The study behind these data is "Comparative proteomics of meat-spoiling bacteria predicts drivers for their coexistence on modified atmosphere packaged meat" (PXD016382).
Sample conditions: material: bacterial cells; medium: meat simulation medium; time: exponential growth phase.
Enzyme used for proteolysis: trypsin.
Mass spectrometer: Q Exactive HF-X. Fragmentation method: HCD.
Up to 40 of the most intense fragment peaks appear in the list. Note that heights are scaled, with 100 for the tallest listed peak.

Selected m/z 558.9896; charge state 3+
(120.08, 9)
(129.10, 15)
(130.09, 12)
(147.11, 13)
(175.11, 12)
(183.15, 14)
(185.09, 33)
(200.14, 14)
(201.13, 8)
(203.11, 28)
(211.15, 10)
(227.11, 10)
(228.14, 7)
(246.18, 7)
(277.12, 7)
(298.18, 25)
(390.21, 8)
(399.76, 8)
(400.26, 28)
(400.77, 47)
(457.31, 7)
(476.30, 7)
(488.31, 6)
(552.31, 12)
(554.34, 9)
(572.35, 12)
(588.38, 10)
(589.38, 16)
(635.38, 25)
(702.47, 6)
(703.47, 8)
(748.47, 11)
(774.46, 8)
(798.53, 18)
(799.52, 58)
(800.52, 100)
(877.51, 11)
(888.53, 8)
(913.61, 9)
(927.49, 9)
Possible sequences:
1. KITQTPEEIFEIVK [99%]
Modified residues: none
Formula: C77H127N17O24
Monoisotopic mass: 1673.9240 Da
Error: +13.7 ppm
Explained intensity: 24%
Bonds covered: 7 of 13
Measured neutral mass: 1673.947 Da
Matched peaks:
120.08 → imm. F
129.10 → y1-H2O
130.09 → y1-NH3
147.11 → y1
246.18 → y2
390.21 → internal-EIF
488.31 → y4
552.31 → y9 2+
554.34 → b5-H2O
572.35 → b5
635.38 → y5
748.47 → y6
877.51 → y7
927.49 → b8